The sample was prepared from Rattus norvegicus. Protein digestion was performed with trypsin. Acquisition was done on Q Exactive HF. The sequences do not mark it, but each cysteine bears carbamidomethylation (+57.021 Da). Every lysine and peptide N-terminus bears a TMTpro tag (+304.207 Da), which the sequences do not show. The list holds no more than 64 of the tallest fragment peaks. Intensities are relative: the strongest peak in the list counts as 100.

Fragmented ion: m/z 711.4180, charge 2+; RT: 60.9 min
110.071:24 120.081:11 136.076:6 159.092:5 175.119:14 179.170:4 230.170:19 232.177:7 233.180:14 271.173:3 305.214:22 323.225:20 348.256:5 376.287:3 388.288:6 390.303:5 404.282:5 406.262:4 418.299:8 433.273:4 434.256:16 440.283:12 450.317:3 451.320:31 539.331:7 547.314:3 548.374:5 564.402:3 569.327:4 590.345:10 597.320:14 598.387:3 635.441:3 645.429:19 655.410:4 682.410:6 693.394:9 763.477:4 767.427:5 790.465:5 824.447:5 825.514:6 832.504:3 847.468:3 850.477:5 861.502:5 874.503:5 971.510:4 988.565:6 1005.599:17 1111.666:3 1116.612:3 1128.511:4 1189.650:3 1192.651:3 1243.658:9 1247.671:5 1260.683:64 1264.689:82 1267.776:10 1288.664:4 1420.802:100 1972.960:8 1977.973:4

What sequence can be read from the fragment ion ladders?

Precursor m/z = 711.4180, charge = 2+, neutral mass = 1420.821 Da.

Starting from water plus a proton (19.018), the y series reads from the C-terminus:
y1 451.320: +432.302 = K(+304.21)
y2 598.387: +147.067 = F
y3 655.410: +57.023 = G
y5 825.514: +170.104 = a gap, perhaps A + V, or G + L/I
MH+ minus the last y ion: 596.31 = a gap, perhaps E + Y, after taking off the terminal +304.21

The b-ion series, read from the N-terminus, with a start of 1.007 (one proton):
b1 434.256: +433.249 = E with the terminal +304.21
b2 597.320: +163.064 = Y
b4 767.427: +170.107 = a gap, perhaps A + V, or G + L/I
b5 824.447: +57.020 = G
b6 971.510: +147.063 = F
Last b ion to whole peptide (MH+, less water): 432.31 = K(+304.21)

Partial sequence: EY<gap 170.107>GFK.

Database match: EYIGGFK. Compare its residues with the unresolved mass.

170.107: IG, 170.106 by calculation
The whole peptide comes to 1420.821 Da, against 1420.821 measured.

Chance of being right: 99%
Fragment assignments:
451.320  y1
305.214  tag ion
434.256  b1
597.320  b2
120.081  imm. F
825.514  y5
682.410  a3
136.076  imm. Y
824.447  b5
767.427  b4
971.510  b6
655.410  y3
569.327  a2
406.262  a1
598.387  y2